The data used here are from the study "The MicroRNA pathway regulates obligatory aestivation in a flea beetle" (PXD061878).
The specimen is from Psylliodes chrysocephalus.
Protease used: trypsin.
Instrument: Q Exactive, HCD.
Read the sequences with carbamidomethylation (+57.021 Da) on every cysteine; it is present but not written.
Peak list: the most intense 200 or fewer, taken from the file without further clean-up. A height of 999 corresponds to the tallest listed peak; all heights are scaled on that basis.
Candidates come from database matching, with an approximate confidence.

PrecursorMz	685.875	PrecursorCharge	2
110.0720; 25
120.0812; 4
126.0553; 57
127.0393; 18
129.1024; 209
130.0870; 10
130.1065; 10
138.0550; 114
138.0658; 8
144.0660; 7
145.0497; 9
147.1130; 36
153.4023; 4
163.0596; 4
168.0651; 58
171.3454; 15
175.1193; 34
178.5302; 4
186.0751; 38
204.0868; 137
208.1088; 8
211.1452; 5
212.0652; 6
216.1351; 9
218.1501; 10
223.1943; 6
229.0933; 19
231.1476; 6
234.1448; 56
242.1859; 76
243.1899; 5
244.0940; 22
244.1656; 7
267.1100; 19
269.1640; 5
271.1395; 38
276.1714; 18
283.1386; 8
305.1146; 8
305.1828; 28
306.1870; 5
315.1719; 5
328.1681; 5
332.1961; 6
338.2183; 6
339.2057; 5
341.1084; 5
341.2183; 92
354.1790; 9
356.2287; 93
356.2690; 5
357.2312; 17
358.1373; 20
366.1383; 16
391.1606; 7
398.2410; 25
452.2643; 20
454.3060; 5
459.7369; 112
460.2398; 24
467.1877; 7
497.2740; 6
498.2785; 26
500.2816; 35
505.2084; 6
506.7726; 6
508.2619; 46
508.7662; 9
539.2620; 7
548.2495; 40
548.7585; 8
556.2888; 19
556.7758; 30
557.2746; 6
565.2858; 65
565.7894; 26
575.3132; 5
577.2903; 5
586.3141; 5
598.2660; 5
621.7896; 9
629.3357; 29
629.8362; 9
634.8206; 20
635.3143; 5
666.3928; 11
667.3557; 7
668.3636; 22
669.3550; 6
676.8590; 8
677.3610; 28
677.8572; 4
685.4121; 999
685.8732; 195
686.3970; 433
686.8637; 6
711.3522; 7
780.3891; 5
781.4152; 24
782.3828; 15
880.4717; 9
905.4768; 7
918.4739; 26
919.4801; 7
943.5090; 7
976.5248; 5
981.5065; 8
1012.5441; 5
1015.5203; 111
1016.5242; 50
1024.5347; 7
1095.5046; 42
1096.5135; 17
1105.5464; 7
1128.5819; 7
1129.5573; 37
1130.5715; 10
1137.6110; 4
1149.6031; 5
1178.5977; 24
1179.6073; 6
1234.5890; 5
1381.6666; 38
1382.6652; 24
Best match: LKNPHDFTIASK
P(correct): 0.99
Not ruled out: none
Formula: C62H99N17O18 | Calculated mass: 1369.7354 Da | Intensity explained: 34% | Backbone bonds with an ion: 9 of 11 | Residues the ladder does not order: F7-I9
Explained peaks:
147.1130	y1
234.1448	y2
305.1828	y3
666.3928	y6
781.4152	y7
918.4739	y8
459.7369	y8++
1015.5203	y9
508.2619	y9++
1129.5573	y10
565.2858	y10++
629.3357	y11++
242.1859	b2
356.2287	b3
1137.6110	b10
129.1024	y1-H2O
130.0870	y1-NH3
216.1351	y2-H2O
556.2888	y10-H2O++
556.7758	y10-NH3++
338.2183	b3-H2O
339.2057	b3-NH3
676.8590	precursor-H2O++
677.3610	precursor-NH3++
685.8732	precursor++
598.2660	internal-PHDFT
110.0720	imm(H)
120.0812	imm(F)
130.1065	y1-H2O M+1
243.1899	b2 M+1
306.1870	y3 M+1
357.2312	b3 M+1
460.2398	y8++ M+1
508.7662	y9++ M+1
557.2746	y10-NH3++ M+1
565.7894	y10++ M+1
629.8362	y11++ M+1
677.8572	precursor-NH3++ M+1
919.4801	y8 M+1
1016.5242	y9 M+1